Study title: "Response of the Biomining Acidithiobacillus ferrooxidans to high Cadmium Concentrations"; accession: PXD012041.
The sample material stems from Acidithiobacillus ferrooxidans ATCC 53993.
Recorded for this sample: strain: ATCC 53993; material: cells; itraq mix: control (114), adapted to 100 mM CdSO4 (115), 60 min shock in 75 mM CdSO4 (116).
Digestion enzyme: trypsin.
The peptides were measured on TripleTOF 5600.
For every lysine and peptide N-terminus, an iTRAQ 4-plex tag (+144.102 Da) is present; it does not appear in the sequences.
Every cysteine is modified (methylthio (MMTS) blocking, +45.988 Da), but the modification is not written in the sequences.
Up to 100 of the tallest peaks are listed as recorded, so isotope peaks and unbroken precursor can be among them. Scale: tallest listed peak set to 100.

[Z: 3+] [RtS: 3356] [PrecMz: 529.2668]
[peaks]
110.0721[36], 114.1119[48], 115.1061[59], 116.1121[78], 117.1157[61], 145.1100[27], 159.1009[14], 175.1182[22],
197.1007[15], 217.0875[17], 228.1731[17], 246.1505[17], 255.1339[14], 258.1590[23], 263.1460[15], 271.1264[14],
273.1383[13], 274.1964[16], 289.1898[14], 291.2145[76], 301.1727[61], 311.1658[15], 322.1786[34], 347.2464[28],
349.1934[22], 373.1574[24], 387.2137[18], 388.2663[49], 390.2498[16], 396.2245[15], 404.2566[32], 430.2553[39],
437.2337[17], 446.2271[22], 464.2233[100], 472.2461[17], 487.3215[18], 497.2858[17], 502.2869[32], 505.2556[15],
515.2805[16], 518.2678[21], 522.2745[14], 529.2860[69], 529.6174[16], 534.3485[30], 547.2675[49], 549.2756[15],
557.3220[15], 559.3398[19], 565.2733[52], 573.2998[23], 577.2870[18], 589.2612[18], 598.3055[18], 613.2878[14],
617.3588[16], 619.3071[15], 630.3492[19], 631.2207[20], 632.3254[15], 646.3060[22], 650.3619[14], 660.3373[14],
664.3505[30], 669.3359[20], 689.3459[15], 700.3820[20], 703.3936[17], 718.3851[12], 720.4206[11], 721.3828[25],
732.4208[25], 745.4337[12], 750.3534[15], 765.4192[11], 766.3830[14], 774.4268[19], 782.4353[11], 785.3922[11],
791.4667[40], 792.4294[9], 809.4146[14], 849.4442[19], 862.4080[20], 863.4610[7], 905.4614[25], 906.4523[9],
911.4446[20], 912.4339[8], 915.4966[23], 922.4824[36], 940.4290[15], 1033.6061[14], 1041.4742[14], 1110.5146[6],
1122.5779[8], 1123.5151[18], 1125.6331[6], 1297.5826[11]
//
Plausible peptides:
- GFDTVMAADSKR [0.90]
Molecular formula: C62[13C]6H112N18[15N]2O21S | Cleavages seen: 8 of 11 | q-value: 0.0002 | Observed mass: 1584.779 Da | Residues whose order the peaks leave open: G1-F2, A8-D9, S10-K11
Fragment annotation:
* 114.1119 = reporter
* 115.1061 = reporter
* 116.1121 = reporter
* 117.1157 = reporter
* 145.1100 = tag ion
* 175.1182 = y1
* 349.1934 = b2
* 387.2137 = y6-H2O^2
* 396.2245 = y6^2
* 464.2233 = b3
* 502.2869 = y8-H2O^2
* 534.3485 = y3
* 547.2675 = b4-H2O
* 565.2733 = b4
* 619.3071 = y10^2
* 664.3505 = b5
* 703.3936 = y5-NH3
* 720.4206 = y5
* 774.4268 = y6-NH3
* 905.4614 = y7-NH3
* 922.4824 = y7